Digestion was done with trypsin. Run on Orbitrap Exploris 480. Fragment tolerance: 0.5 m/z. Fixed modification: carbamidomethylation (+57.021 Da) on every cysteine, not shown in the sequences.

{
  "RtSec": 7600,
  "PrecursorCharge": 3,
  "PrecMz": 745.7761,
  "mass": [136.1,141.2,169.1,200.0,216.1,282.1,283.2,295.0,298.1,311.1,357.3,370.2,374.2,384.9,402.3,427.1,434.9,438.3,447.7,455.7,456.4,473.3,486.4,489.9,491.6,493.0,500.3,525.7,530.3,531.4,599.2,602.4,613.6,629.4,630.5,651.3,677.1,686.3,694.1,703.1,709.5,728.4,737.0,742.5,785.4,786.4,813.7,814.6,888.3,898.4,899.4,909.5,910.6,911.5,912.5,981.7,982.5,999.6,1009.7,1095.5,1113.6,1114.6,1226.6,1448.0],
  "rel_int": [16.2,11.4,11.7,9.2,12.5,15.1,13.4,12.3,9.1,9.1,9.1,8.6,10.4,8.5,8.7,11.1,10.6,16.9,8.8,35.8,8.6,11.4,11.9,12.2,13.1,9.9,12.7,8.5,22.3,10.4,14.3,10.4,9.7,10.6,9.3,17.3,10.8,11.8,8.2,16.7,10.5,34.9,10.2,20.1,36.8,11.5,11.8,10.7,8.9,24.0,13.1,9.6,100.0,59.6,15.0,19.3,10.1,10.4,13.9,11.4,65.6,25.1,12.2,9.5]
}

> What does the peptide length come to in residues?
Peptide length = 22 residues.

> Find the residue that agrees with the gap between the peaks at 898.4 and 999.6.
Observed difference: 101.2. Matching residue: threonine (T). Residue mass: 101.0.

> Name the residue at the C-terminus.
K (lysine).

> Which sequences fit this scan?
IPAGFLEGITNIVPALVGVNIK
Match probability: 0.95

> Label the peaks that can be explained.
910.6 is y9, 1113.6 is b11, 911.5 is y9 isotope, 785.4 is b8, 455.7 is y9++, 728.4 is b7, 1114.6 is b11 isotope, 898.4 is b9, 530.3 is y5, 742.5 is y7, 282.1 is b3, 1009.7 is y10, 899.4 is b9 isotope, 1226.6 is b12, 486.4 is b5, 786.4 is b8 isotope, 473.3 is y4, 1095.5 is b11-H2O, 629.4 is y6, 999.6 is b10, 531.4 is y5 isotope, 374.2 is y3

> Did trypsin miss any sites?
Zero.